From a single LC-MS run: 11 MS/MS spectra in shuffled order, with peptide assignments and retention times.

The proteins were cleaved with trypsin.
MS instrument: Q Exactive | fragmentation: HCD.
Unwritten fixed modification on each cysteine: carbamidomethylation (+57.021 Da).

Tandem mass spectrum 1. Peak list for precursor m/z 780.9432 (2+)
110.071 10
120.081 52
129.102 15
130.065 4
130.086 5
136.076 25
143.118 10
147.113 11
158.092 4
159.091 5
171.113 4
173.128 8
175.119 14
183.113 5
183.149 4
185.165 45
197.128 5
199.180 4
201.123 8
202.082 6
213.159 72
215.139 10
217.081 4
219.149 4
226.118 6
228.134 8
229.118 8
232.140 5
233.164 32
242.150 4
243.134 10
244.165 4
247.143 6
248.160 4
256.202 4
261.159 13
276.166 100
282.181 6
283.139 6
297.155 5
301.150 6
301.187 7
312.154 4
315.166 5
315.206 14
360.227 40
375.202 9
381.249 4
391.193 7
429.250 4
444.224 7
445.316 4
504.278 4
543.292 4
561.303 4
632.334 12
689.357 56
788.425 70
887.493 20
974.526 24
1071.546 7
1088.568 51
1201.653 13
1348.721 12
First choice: LVFINSIVGGSIDAR
How sure: very likely
Runners-up: LVFINSVIGGSIDAR, long shot
These differ by one swap of neighbours.
Fragment ions (best match): {"imm(F)": 120.081, "y1-NH3": 158.092, "y1": 175.119, "a2": 185.165, "internal-GGS": 202.082, "b2": 213.159, "internal-INS-H2O": 297.155, "internal-VGGS": 301.150, "internal-INS": 315.166, "b3": 360.227, "internal-FIN": 375.202, "y5-H2O": 543.292, "y5": 561.303, "y9": 887.493, "y10": 974.526, "y11-NH3": 1071.546, "y11": 1088.568, "y12": 1201.653, "y13": 1348.721}
Retention time: 39.0 min

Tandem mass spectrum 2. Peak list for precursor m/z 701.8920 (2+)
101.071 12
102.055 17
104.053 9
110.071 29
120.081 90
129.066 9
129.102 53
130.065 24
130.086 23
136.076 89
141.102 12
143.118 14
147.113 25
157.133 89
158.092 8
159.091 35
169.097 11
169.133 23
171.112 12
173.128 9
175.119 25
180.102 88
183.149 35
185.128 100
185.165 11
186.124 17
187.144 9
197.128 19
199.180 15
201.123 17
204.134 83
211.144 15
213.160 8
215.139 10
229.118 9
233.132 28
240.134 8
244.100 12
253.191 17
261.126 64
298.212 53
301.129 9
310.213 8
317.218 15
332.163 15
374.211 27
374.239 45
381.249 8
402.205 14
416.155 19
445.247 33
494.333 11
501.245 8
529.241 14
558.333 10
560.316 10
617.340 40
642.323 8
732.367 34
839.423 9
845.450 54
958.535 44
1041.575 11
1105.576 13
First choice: ALLM[+15.9949]ILDGWGIGK
How sure: near certain
Fragment ions: {"imm(M)": 104.053, "y1-H2O": 129.102, "y1-NH3": 130.086, "internal-GI-CO": 143.118, "y1": 147.113, "a2": 157.133, "imm(W)": 159.091, "internal-GI": 171.112, "b2": 185.128, "y2-H2O": 186.124, "internal-LD-CO": 201.123, "y2": 204.134, "internal-LD": 229.118, "internal-LM[+15.9949]-CO": 233.132, "internal-LM[+15.9949]": 261.126, "b3": 298.212, "internal-GWG": 301.129, "y3": 317.218, "internal-LLM[+15.9949]": 374.211, "y4": 374.239, "b4-CH4SO": 381.249, "internal-DGWG": 416.155, "b4": 445.247, "b5-CH4SO": 494.333, "b5": 558.333, "y5": 560.316, "y6": 617.340, "y7": 732.367, "y8": 845.450, "y9": 958.535, "y10-CH4SO": 1041.575, "y10": 1105.576}
Retention time: 52.7 min

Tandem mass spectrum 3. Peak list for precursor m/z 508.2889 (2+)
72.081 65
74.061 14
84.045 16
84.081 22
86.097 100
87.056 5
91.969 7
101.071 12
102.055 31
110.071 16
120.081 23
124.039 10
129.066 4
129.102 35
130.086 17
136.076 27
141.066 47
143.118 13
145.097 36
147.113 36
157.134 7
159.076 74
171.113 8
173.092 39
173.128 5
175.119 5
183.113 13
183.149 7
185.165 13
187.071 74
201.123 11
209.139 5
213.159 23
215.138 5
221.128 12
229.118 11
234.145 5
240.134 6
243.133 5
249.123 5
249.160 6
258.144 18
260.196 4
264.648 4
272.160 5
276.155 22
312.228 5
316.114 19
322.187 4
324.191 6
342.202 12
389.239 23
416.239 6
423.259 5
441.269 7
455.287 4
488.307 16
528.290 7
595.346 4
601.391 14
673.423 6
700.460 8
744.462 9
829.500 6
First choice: GEEVLVIEK
How sure: near certain
Fragment ions: {"imm(V)": 72.081, "imm(E-H2O)": 84.045, "imm(K-NH3)": 84.081, "imm(L/I)": 86.097, "imm(E)": 102.055, "y1-H2O": 129.102, "y1-NH3": 130.086, "y1": 147.113, "a2": 159.076, "internal-VL-CO": 185.165, "b2": 187.071, "internal-EV-CO": 201.123, "internal-VL": 213.159, "internal-IE-CO": 215.138, "internal-EV": 229.118, "internal-IE": 243.133, "y2-H2O": 258.144, "y2": 276.155, "internal-VLV": 312.228, "b3": 316.114, "internal-EVL-H2O": 324.191, "internal-EVL": 342.202, "y3": 389.239, "internal-EVLV": 441.269, "internal-LVIE": 455.287, "y4": 488.307, "y5": 601.391, "y6": 700.460, "y7": 829.500}
Retention time: 18.0 min

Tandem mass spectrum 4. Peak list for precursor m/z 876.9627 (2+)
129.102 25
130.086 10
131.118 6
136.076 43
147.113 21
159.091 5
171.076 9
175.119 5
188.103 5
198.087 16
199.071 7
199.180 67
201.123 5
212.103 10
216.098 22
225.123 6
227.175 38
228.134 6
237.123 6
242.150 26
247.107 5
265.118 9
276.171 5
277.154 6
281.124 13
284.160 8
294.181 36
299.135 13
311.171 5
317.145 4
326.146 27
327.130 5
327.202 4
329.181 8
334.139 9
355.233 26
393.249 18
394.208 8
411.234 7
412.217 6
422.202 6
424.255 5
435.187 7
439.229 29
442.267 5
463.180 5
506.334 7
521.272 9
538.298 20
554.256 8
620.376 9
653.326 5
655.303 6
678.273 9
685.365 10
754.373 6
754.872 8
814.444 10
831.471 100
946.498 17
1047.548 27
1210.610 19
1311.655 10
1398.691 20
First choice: ILQSTYTDPNNLVFK
How sure: near certain
Fragment ions: {"y1-H2O": 129.102, "y1-NH3": 130.086, "imm(Y)": 136.076, "y1": 147.113, "internal-QS-CO": 188.103, "internal-QS-H2O": 198.087, "a2": 199.180, "internal-PN": 212.103, "internal-QS": 216.098, "b2": 227.175, "internal-NL": 228.134, "internal-TY-CO": 237.123, "internal-LQ": 242.150, "internal-TY-H2O": 247.107, "internal-TY": 265.118, "y2-H2O": 276.171, "y2-NH3": 277.154, "y2": 294.181, "internal-QST-H2O": 299.135, "internal-LQS-H2O": 311.171, "internal-QST": 317.145, "internal-PNN": 326.146, "internal-DPN": 327.130, "internal-NLV": 327.202, "internal-LQS": 329.181, "b3": 355.233, "y3": 393.249, "b4-H2O": 424.255, "internal-PNNL": 439.229, "b4": 442.267, "y4": 506.334, "internal-PNNLV": 538.298, "y5": 620.376, "internal-PNNLVF": 685.365, "y13-H2O^2+": 754.872, "y7-NH3": 814.444, "y7": 831.471, "y8": 946.498, "y9": 1047.548, "y10": 1210.610, "y11": 1311.655, "y12": 1398.691}
Retention time: 30.5 min

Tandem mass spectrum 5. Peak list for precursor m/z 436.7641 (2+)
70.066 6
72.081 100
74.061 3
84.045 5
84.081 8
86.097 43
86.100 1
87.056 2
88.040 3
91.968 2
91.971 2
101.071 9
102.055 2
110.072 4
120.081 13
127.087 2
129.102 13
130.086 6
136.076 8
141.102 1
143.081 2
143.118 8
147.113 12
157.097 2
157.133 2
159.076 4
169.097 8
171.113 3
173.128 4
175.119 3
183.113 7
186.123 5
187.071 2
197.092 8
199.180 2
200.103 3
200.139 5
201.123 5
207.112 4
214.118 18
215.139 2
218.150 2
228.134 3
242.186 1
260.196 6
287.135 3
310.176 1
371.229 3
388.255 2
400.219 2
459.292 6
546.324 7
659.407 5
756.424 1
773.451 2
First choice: VNLSAQLK
How sure: near certain
Fragment ions: {"imm(V)": 72.081, "imm(Q-NH3)": 84.045, "imm(K-NH3)": 84.081, "imm(L/I)": 86.097, "imm(N)": 87.056, "imm(Q)": 101.071, "y1-H2O": 129.102, "y1-NH3": 130.086, "y1": 147.113, "internal-SA": 159.076, "internal-LS-CO": 173.128, "internal-LS-H2O": 183.113, "a2": 186.123, "b2-NH3": 197.092, "internal-AQ": 200.103, "internal-NL-CO": 200.139, "internal-LS": 201.123, "b2": 214.118, "internal-NL": 228.134, "y2-H2O": 242.186, "y2": 260.196, "internal-SAQ": 287.135, "b3-NH3": 310.176, "y3-NH3": 371.229, "y3": 388.255, "internal-LSAQ": 400.219, "y4": 459.292, "y5": 546.324, "y6": 659.407, "y7-NH3": 756.424, "y7": 773.451}
Retention time: 15.0 min

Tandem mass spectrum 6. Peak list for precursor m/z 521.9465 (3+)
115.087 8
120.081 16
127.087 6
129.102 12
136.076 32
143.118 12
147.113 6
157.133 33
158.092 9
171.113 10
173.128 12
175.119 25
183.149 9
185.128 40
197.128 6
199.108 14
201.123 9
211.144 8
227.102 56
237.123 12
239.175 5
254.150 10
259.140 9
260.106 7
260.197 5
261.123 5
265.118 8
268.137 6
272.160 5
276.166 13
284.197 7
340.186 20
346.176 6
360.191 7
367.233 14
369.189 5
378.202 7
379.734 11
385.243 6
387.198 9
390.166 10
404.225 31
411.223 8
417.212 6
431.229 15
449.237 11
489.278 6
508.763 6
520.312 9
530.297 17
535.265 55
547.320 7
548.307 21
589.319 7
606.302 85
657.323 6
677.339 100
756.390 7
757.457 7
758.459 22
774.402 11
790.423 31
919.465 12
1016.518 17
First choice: LAVTYPEIAAMQTR
How sure: near certain
Fragment ions: {"imm(Y)": 136.076, "internal-AV-CO": 143.118, "a2": 157.133, "y1-NH3": 158.092, "internal-AV": 171.113, "internal-VT-CO": 173.128, "y1": 175.119, "b2": 185.128, "internal-PE-CO": 199.108, "internal-VT": 201.123, "internal-PE": 227.102, "internal-TY-CO": 237.123, "internal-AVT-H2O": 254.150, "y2-NH3": 259.140, "internal-MQ": 260.106, "internal-YP": 261.123, "internal-TY": 265.118, "y4^2+": 268.137, "internal-AVT": 272.160, "y2": 276.166, "b3": 284.197, "internal-PEI": 340.186, "b4-H2O": 367.233, "b4": 385.243, "y3-NH3": 387.198, "internal-YPE": 390.166, "y3": 404.225, "internal-PEIA": 411.223, "y9^2+": 508.763, "a5": 520.312, "b5-H2O": 530.297, "y4": 535.265, "b5": 548.307, "y5": 606.302, "y6": 677.339, "b7-H2O": 756.390, "b7": 774.402, "y7": 790.423, "y8": 919.465, "y9": 1016.518}
Retention time: 30.4 min

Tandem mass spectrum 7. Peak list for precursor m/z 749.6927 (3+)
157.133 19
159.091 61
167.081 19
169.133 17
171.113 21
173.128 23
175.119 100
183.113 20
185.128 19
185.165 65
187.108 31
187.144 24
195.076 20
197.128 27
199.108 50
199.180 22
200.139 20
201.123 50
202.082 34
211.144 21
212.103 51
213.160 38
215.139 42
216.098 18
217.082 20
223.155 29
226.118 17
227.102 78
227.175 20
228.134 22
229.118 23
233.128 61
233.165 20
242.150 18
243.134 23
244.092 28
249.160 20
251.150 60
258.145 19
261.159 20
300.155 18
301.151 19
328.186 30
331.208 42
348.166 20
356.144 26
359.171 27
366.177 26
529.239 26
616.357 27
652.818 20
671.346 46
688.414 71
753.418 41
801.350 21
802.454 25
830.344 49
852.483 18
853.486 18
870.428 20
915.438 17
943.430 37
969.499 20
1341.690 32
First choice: HLDYWDLPEEM[+15.9949]NPFLGVR
How sure: near certain
Fragment ions: {"imm(W)": 159.091, "y1": 175.119, "a2": 223.155, "b2": 251.150, "y3": 331.208, "b3-H2O": 348.166, "internal-PEE": 356.144, "internal-NPF": 359.171, "b3": 366.177, "b4": 529.239, "y11^2+": 652.818, "y6": 688.414, "y7": 802.454, "b6": 830.344, "a7": 915.438, "b7": 943.430}
Retention time: 43.9 min

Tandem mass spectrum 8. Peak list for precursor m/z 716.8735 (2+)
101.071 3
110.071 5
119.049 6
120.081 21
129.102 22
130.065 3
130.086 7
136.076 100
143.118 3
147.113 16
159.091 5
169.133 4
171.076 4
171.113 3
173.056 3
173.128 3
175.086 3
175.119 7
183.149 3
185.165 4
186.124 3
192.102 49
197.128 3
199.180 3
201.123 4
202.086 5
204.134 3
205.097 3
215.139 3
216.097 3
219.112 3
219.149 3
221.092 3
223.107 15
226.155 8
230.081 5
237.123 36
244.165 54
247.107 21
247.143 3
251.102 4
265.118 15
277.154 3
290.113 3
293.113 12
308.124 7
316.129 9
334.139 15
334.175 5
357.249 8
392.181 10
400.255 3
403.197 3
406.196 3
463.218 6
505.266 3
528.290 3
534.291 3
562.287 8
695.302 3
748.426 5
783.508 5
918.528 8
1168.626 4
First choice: YTSYGLYEVIPK
How sure: near certain
Fragment ions: {"y1-H2O": 129.102, "y1-NH3": 130.086, "imm(Y)": 136.076, "internal-GL-CO": 143.118, "y1": 147.113, "internal-GL": 171.113, "internal-YG": 221.092, "internal-SY-CO": 223.107, "y2-H2O": 226.155, "a2": 237.123, "y2": 244.165, "b2-H2O": 247.107, "internal-SY": 251.102, "b2": 265.118, "internal-LY": 277.154, "internal-SYG-H2O": 290.113, "internal-YE": 293.113, "internal-SYG": 308.124, "b3-H2O": 334.139, "internal-YGL": 334.175, "y3": 357.249, "internal-YEV": 392.181, "internal-LYE": 406.196, "internal-GLYE": 463.218, "internal-LYEV": 505.266, "y6": 748.426, "y8": 918.528, "y10": 1168.626}
Retention time: 31.4 min

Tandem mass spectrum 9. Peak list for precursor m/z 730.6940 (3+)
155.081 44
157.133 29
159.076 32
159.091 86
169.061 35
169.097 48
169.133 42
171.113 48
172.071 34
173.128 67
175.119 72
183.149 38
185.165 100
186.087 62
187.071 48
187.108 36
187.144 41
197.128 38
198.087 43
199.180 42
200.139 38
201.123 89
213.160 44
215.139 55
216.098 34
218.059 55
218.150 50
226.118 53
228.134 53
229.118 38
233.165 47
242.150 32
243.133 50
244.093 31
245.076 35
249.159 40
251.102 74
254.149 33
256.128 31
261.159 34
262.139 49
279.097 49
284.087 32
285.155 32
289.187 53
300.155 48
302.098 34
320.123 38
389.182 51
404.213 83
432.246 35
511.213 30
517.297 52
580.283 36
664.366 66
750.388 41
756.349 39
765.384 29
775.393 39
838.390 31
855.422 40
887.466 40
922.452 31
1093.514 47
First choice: LGENNIDVLEGDEQFIDAAK
How sure: near certain
Fragment ions: {"b2": 171.113, "y2-H2O": 200.139, "y2-NH3": 201.123, "y2": 218.150, "internal-EGD-H2O": 284.087, "y3": 289.187, "b3": 300.155, "internal-EGD": 302.098, "y4": 404.213, "b5-NH3": 511.213, "y5": 517.297, "y6": 664.366, "b7": 756.349, "y7-NH3": 775.393, "b8-NH3": 838.390, "b8": 855.422, "y10": 1093.514}
Retention time: 41.5 min

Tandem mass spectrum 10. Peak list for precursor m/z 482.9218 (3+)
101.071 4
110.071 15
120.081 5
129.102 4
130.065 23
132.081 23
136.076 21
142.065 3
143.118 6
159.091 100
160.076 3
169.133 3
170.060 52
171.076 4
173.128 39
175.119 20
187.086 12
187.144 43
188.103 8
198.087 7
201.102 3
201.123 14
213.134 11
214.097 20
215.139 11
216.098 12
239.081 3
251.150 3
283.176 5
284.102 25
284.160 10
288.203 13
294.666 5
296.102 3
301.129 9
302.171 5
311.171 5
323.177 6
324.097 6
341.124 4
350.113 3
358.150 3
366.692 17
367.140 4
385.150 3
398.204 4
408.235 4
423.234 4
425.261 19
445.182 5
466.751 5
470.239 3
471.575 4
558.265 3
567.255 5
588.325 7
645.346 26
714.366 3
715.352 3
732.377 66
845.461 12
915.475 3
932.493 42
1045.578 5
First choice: WNTISISGYHIR
How sure: near certain
Fragment ions: {"imm(H)": 110.071, "imm(Y)": 136.076, "imm(W)": 159.091, "internal-IS-CO": 173.128, "y1": 175.119, "internal-TI-CO": 187.144, "internal-NT-CO": 188.103, "internal-NT-H2O": 198.087, "internal-IS": 201.123, "y3^2+": 213.134, "internal-TI": 215.139, "internal-NT": 216.098, "internal-HI": 251.150, "b2-NH3": 284.102, "internal-TIS-H2O": 284.160, "y2": 288.203, "y4^2+": 294.666, "b2": 301.129, "internal-TIS": 302.171, "y5^2+": 323.177, "internal-GYH": 358.150, "y6^2+": 366.692, "b3-NH3": 385.150, "y3-NH3": 408.235, "y7^2+": 423.234, "y3": 425.261, "internal-SGYH": 445.182, "y8^2+": 466.751, "y4": 588.325, "y5": 645.346, "y6-H2O": 714.366, "y6-NH3": 715.352, "y6": 732.377, "y7": 845.461, "y8-NH3": 915.475, "y8": 932.493, "y9": 1045.578}
Retention time: 23.1 min

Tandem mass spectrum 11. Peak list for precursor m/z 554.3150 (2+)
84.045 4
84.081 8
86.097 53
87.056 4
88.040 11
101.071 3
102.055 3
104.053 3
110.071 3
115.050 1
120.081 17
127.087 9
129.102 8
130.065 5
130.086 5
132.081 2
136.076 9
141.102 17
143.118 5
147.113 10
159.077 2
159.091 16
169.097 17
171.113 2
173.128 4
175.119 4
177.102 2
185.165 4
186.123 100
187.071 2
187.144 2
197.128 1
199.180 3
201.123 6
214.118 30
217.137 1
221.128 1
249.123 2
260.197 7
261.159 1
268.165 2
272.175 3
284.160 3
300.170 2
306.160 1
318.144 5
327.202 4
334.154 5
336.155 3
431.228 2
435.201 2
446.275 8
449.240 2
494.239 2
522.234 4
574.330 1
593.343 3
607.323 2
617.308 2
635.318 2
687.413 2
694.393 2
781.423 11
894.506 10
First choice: NVISTFWLK
How sure: near certain
Fragment ions: {"imm(K-NH3)": 84.081, "imm(L/I)": 86.097, "a1": 87.056, "imm(F)": 120.081, "y1-H2O": 129.102, "y1-NH3": 130.086, "y1": 147.113, "imm(W)": 159.091, "internal-IS-CO": 173.128, "a2": 186.123, "internal-IS": 201.123, "b2": 214.118, "internal-TF-CO": 221.128, "internal-TF": 249.123, "y2": 260.197, "internal-WL-CO": 272.175, "internal-WL": 300.170, "internal-FW-CO": 306.160, "internal-STF-H2O": 318.144, "b3": 327.202, "internal-FW": 334.154, "internal-STF": 336.155, "internal-TFW": 435.201, "y3": 446.275, "internal-ISTF": 449.240, "internal-STFW": 522.234, "y4": 593.343, "y5": 694.393, "y6": 781.423, "y7": 894.506}
Retention time: 36.6 min